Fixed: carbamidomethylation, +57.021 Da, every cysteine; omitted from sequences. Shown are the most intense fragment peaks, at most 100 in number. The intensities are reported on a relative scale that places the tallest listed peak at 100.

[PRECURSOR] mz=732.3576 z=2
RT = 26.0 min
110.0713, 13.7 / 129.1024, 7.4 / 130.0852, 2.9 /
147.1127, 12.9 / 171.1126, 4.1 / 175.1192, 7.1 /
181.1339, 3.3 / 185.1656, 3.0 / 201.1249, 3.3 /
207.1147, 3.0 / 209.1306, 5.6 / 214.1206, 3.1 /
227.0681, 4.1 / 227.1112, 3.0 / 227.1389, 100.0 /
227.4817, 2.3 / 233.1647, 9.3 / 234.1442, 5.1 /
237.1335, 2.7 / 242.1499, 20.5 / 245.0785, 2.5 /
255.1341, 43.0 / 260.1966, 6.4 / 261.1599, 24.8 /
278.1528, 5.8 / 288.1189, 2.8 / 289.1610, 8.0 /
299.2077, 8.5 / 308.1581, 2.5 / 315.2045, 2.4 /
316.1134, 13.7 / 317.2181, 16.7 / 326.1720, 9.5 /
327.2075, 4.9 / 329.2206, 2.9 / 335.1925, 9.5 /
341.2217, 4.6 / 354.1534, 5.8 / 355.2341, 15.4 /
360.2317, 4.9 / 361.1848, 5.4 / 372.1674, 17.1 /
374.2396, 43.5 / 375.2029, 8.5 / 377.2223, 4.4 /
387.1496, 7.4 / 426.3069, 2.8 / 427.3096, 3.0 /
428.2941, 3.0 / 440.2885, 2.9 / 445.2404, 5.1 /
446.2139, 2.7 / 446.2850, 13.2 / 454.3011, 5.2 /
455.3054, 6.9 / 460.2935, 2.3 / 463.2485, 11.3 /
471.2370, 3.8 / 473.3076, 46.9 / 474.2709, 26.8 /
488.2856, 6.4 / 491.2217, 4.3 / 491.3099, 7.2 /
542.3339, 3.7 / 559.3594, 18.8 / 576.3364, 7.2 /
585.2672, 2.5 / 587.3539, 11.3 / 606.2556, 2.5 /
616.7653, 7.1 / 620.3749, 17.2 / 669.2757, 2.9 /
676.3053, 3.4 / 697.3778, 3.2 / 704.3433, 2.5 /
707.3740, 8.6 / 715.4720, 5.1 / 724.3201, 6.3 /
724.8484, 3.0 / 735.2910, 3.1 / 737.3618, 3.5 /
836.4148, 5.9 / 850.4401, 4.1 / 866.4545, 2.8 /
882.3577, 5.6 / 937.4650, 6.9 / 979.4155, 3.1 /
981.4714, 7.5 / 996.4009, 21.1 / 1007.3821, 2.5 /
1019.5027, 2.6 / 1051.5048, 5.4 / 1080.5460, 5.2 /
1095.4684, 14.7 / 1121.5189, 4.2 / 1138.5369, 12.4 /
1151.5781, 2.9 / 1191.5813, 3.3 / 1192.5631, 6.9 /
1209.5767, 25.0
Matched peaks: 147.1127 (y1 +K); 234.1442 (y2 +S); 335.1925 (y3 +T); 463.2485 (y4 +Q); 576.3364 (y5 +I); 707.3740 (y6 +M); 836.4148 (y7 +E); 937.4650 (y8 +T); 1051.5048 (y9 +N); 1138.5369 (y10 +S); 1209.5767 (y11 +A); 255.1341 (b2 +[+26.0157]-EV); 326.1720 (b3 +A); 129.1024 (y1-H2O); 130.0852 (y1-NH3); 445.2404 (y4-H2O); 1121.5189 (y10-NH3); 1192.5631 (y11-NH3); 308.1581 (b3-H2O); 227.1389 (a2)
Hits:
1) [+26.0157]-EVASNTEMIQTSK	0.85
2) other	0.15
Modifications: an acetaldehyde adduct on the N-terminus; Matched intensity: 32%; Organism: Bos taurus; Measured neutral mass: 1462.701 Da

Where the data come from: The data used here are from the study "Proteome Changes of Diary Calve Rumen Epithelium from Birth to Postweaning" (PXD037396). Taxonomy: Bos taurus. Sample conditions: strain: Holstein; material: rumen epithelium. Digestion: trypsin. Tandem mass spectra were obtained on Q Exactive HF by means of HCD fragmentation.